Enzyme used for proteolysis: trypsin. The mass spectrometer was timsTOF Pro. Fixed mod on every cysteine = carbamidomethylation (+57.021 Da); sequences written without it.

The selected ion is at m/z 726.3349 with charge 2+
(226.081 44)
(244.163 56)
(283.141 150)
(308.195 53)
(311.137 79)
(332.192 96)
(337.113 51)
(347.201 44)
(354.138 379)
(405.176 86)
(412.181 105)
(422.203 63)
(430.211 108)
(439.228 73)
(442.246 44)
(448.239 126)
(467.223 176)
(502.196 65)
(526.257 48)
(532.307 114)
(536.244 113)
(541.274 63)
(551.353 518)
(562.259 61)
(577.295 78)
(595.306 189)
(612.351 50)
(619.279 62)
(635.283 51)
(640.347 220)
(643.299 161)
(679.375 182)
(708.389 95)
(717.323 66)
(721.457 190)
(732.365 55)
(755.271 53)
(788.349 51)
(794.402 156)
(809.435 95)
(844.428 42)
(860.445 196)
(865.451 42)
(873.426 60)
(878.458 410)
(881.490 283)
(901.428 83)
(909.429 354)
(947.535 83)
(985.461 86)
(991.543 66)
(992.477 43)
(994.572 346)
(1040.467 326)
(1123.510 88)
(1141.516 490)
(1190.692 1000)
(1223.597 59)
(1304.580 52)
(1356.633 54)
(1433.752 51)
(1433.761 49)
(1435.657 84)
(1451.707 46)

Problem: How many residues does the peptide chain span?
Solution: 12 residues long.

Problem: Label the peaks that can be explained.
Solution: a_2 at 283.141, b_2 at 311.137, y_3 at 332.192, b_3 at 412.181, y_5 at 532.307, y_10-H2O++ at 562.259, y_6 at 679.375, prec-H2O++ at 717.323, b_6-H2O at 755.271, y_7 at 794.402, y_8 at 909.429, y_9 at 1040.467, y_10-H2O at 1123.510, y_10 at 1141.516, y_11 at 1304.580

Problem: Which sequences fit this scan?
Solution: FYTMDDFSLNAK
Certainty: 0.90
Looks chimeric with: CTPVICGLPPIPK (2+), giving y_2 at 244.163, y_5 at 551.353, y_7 at 721.457, y_8 at 881.490, b_8 at 901.428, y_9 at 994.572, y_11 at 1190.692